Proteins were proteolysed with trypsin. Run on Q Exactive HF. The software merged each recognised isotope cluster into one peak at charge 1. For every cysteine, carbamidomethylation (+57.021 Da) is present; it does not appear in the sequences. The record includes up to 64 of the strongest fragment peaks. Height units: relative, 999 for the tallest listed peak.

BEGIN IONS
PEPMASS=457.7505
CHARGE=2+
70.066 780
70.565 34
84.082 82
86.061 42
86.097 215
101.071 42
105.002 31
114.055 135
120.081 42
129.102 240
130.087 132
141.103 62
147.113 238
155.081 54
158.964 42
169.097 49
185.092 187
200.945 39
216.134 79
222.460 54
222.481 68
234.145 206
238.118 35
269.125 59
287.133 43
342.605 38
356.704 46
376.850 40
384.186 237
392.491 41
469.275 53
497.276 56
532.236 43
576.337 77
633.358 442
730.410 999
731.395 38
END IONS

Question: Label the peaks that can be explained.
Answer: 147.113 y1; 234.145 y2; 576.337 y5; 633.358 y6; 730.410 y7; 114.055 b1; 185.092 b2; 129.102 y1-H2O; 130.087 y1-NH3; 216.134 y2-H2O; 356.704 y7-H2O++; 86.061 a1; 141.103 AP-CO internal; 155.081 PG internal; 169.097 AP internal; 269.125 GTQ-H2O internal; 287.133 GTQ internal; 384.186 PGTQ internal; 497.276 PGTQI internal; 70.066 Imm-P; 84.082 Imm-K-NH3; 86.097 Imm-L/I; 101.071 Imm-Q

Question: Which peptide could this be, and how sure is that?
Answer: (+42.01)-AAPGTQISK
How sure: 0.99

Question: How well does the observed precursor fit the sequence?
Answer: m/z calculated: 457.7507. Resulting error: -0.5 ppm.

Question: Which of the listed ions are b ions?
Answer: b1 and b2.

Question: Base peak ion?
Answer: m/z 730.410 represents y7, namely the last 7 residues (PGTQISK), charge 1+.